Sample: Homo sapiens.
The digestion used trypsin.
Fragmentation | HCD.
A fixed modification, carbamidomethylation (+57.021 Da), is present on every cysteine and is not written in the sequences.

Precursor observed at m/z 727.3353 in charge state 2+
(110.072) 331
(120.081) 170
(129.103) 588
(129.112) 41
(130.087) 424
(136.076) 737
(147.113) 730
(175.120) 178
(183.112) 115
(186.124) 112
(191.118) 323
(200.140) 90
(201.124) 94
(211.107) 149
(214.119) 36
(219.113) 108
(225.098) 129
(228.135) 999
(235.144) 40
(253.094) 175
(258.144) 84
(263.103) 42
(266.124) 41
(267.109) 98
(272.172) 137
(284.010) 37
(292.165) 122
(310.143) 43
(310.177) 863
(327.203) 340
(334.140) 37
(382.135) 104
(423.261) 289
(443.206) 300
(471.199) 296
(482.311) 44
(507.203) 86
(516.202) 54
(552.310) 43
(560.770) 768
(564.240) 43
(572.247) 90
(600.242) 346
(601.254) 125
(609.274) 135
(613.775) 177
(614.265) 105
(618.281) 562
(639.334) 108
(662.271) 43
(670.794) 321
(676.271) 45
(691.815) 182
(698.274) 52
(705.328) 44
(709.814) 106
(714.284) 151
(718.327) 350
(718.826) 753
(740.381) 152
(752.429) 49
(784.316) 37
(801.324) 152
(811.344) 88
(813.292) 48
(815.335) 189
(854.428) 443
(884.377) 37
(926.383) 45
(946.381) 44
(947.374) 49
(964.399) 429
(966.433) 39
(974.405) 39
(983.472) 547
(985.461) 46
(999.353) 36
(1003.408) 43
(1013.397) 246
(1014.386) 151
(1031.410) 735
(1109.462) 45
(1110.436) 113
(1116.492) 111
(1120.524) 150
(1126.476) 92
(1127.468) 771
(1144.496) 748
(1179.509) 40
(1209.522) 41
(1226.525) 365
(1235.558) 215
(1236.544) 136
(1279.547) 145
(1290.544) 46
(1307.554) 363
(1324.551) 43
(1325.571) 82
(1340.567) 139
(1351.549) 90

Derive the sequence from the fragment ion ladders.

The precursor m/z of 727.3353 at charge 2+ translates to a neutral mass of 1452.656 Da.

We read the y series from the C-terminus, starting from water plus a proton (19.018):
y1 147.113: +128.095 = K
y2 310.177: +163.064 = Y
y3 423.261: +113.084 = L/I
y4 552.310: +129.049 = E
y5 639.334: +87.024 = S
y6 740.381: +101.047 = T
y7 854.428: +114.047 = N
y8 983.472: +129.044 = E
y9 1120.524: +137.052 = H
y10 1235.558: +115.034 = D
Subtract the last y ion from the whole peptide (MH+): 218.11 = a gap that may be A + F (this step gives no order)

b ladder from the N-terminus, baseline proton = 1.007:
b2 219.113: +218.106 = a gap that may be A + F (this step gives no order)
b3 334.140: +115.027 = D
b4 471.199: +137.059 = H
b5 600.242: +129.043 = E
b6 714.284: +114.042 = N
b7 815.335: +101.051 = T
b9 1031.410: +216.075 = a gap that may be D + T, or E + S (this step gives no order)
b10 1144.496: +113.086 = L/I
b11 1307.554: +163.058 = Y
Delta (MH+ - H2O - last b): 128.10 = K

That gives (218.106 Da)DHENTSELYK; these steps do not settle the rest. Leu and Ile weigh the same, so both are written L.

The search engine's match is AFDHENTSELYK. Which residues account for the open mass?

218.106 = AF (calculated 218.106)
Calculated mass 1452.652 Da; observed 1452.656 Da.

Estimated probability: 99%
What each peak is: 147.11 is y1, 310.18 is y2, 423.26 is y3, 552.31 is y4, 639.33 is y5, 740.38 is y6, 854.43 is y7, 983.47 is y8, 1120.52 is y9, 560.77 is y9++, 1235.56 is y10, 618.28 is y10++, 691.82 is y11++, 219.11 is b2, 334.14 is b3, 471.20 is b4, 600.24 is b5, 714.28 is b6, 815.34 is b7, 1031.41 is b9, 516.20 is b9++, 1144.50 is b10, 1307.55 is b11, 129.10 is y1-H2O, 130.09 is y1-NH3, 292.17 is y2-H2O, 966.43 is y8-NH3, 609.27 is y10-H2O++, 1013.40 is b9-H2O, 1014.39 is b9-NH3, 507.20 is b9-H2O++, 1126.48 is b10-H2O, 1127.47 is b10-NH3, 564.24 is b10-NH3++, 191.12 is a2, 443.21 is a4, 572.25 is a5, 1003.41 is a9, 1116.49 is a10, 718.33 is parent-H2O++, 718.83 is parent-NH3++, 225.10 is internal-DH-CO, 253.09 is internal-DH, 263.10 is internal-FD, 267.11 is internal-HE, 382.14 is internal-DHE, 110.07 is immonium H, 120.08 is immonium F, 136.08 is immonium Y